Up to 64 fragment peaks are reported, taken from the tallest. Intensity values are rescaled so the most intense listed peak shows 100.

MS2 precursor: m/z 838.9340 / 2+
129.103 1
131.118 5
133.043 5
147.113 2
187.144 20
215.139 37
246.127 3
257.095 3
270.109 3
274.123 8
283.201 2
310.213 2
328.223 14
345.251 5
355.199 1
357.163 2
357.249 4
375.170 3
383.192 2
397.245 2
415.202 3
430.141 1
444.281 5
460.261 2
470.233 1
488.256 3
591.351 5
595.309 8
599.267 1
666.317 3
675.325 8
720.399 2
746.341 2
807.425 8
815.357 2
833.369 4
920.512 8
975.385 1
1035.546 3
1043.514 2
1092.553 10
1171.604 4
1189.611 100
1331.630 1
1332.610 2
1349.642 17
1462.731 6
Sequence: TLLC[+57.0215]PGDISEFSPLK, 99%
Chemical formula: C75H121N17O24S
Monoisotopic mass: 1675.8491 Da
Explained intensity: 89%
Bonds covered: 12 of 14
From protein: serine--tRNA ligase (SMACR_09365, A0A8S8ZKW8)
Location: 332-346
Protein's organism: Sordaria macrospora
Measured neutral mass: 1675.853 Da
Order taken from the database: T1-L2, P13-L14
Matched peaks: y1-H2O (129.103); Imm-C(cam) (133.043); y1 (147.113); a2 (187.144); b2 (215.139); internal LC[+57.0215]-CO (246.127); internal PGD (270.109); internal LC[+57.0215] (274.123); b3-H2O (310.213); b3 (328.223); y3 (357.249); internal PGDI (383.192); internal C[+57.0215]PGD (430.141); y4 (444.281); a4 (460.261); b4 (488.256); y5 (591.351); y11^2 (595.309); internal PGDISE (599.267); y12-H2O^2 (666.317); y12^2 (675.325); y6 (720.399); y7 (807.425); y8 (920.512); y9 (1035.546); y10 (1092.553); y11-H2O (1171.604); y11 (1189.611); y12-H2O (1331.630); y12-NH3 (1332.610); y12 (1349.642); y13 (1462.731)

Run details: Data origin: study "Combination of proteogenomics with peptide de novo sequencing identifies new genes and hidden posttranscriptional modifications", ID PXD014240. Sample: Sordaria macrospora. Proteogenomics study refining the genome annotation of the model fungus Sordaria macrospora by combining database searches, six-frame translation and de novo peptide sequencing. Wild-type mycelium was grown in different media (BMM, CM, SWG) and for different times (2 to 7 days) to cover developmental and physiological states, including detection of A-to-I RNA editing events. Sample conditions: strain: R19027 (wild type); genotype: wild type; genome: PRJNA391581; material: mycelium; time: 7 days; medium: BMM liquid medium; method: trypsin digestion, pH 8. The enzyme used for digestion was trypsin.